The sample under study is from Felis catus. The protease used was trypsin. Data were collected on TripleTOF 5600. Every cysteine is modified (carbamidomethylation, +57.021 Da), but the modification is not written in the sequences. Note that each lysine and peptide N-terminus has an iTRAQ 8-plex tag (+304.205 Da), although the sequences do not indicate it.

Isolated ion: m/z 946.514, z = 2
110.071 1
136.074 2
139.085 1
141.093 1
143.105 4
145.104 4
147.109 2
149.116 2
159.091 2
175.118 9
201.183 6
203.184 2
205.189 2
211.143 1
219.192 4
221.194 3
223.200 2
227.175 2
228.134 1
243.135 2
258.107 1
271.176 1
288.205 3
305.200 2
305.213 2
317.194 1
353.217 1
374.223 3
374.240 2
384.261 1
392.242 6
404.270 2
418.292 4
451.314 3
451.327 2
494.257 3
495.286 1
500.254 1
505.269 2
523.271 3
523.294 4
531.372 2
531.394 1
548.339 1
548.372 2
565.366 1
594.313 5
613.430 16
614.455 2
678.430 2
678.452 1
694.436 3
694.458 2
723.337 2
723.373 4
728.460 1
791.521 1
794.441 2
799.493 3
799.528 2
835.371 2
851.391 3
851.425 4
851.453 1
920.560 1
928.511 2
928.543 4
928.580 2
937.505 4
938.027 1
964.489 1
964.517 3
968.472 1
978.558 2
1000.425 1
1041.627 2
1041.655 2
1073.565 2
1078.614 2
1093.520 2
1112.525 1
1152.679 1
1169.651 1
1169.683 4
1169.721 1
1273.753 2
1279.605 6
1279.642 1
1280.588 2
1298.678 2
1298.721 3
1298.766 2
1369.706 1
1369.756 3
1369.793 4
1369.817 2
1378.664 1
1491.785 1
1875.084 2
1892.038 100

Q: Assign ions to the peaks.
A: y1 +R = 175.12, y2 +L = 288.21, y5 +VIL = 613.43, y6 +D = 728.46, y7 +A = 799.49, y8 +E = 928.54, y9 +I = 1041.63, y10 +Q = 1169.68, y11 +E = 1298.72, y12 +A = 1369.76, b1 +S = 392.24, b2 +M = 523.29, b3 +A = 594.31, b4 +E = 723.37, b5 +Q = 851.43, b6 +I = 964.52, b9 +EAD = 1279.61, b10 +V = 1378.66, b11 +I = 1491.79, y2-NH3 = 271.18, y3-NH3 = 384.26, y10-NH3 = 1152.68, b2-H2O = 505.27, a2 = 495.29, prec-H2O++ = 937.51, prec-NH3++ = 938.03, prec = 1892.04, whole tag = 305.21

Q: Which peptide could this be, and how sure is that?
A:
- SMAEQIEADVILLR | fairly confident, 90%

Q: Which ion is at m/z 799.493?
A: The ion at m/z 799.493 is y7, corresponding to the last 7 residues (ADVILLR), charge 1+.